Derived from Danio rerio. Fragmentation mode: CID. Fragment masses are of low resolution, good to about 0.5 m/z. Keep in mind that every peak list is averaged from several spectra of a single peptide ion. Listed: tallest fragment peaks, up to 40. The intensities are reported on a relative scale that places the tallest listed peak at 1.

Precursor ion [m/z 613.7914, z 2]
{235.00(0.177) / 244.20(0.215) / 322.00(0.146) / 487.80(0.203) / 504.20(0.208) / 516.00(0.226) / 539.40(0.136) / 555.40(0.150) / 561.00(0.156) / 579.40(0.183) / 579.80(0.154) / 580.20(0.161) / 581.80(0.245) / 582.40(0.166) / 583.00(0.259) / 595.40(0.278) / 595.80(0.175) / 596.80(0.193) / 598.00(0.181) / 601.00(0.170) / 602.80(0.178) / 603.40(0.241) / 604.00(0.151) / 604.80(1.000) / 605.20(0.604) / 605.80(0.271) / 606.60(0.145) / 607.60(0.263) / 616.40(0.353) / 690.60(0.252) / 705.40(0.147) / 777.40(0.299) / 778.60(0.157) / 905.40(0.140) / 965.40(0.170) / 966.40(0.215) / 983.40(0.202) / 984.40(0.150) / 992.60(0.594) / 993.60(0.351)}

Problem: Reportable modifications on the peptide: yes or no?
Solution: Yes. To be listed: oxidation on M2 and oxidation on M8.

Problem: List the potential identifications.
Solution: SM[Oxidation]SQSSVM[Oxidation]LPK
Reliability: 99%

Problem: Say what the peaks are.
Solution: parent-18^2+ (604.80), y9 (992.60), y9 isotope (993.60), y7 (777.40), y6 (690.60), y5 (603.40), y2 (244.20), b9-17 (966.40), y4 (504.20), b9 (983.40), b2 (235.00), b9-18 (965.40), y7 isotope (778.60), b9 isotope (984.40), b7-18 (705.40), b3 (322.00), y8 (905.40)

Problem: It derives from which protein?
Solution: S-methyl-5'-thioadenosine phosphorylase (mtap, Q7ZV22), residues 269 to 279.

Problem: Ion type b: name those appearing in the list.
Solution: b2, b3 and b9.